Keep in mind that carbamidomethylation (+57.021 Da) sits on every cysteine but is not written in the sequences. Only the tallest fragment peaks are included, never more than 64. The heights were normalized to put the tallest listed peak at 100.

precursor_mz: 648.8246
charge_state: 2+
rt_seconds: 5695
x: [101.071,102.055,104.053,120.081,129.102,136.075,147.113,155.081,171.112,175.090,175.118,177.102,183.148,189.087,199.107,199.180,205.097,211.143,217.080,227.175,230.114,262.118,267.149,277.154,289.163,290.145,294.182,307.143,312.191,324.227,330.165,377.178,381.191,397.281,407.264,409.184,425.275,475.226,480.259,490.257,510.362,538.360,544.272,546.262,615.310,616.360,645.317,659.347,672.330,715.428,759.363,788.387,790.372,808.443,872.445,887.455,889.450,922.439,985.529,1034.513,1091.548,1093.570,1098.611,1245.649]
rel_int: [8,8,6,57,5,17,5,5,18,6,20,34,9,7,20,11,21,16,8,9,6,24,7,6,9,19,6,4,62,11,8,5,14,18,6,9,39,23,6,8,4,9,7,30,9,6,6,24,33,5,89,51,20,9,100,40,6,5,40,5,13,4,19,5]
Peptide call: GFGFVELAGENR via the M+1 peak, probability 0.90 or TVEPTSGSISYR, probability 0.05
More than one peptide fits the precursor and some of the fragments.
PTMs: none
Theoretical neutral mass: 1294.6306 Da
Intensity explained: 34%
Measured neutral mass: 1295.635 Da (M+1 peak)
Explained peaks for the first candidate:
- 102.055: imm E
- 120.081: imm F
- 175.118: y1
- 177.102: a2
- 205.097: b2
- 262.118: b3
- 289.163: y2
- 381.191: a4
- 409.184: b4
- 475.226: y4
- 546.262: y5
- 659.347: y6
- 788.387: y7
- 887.455: y8
- 1034.513: y9
- 1091.548: y10
Probable second peptide in the scan: TPLIISGPLDDR, charge 2, m/z 648.86; its peaks: b2 199.107, y2 290.145, b3 312.191, b4 425.275, b5 538.360, y5 615.310, y6 672.330, y7 759.363, y8 872.445, y9 985.529, y10 1098.611

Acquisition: FASP (pure cultures, matrix 1) or S-Trap (matrices 2, 3) lysis and tryptic digestion, C18 desalting; peptides mixed at defined ratios; 1 µg on 75 cm C18 nanoLC, 140 min gradient, Orbitrap Exploris 480 DDA top15. Digestion of the proteins employed trypsin. Measured on Orbitrap Exploris 480 (HCD).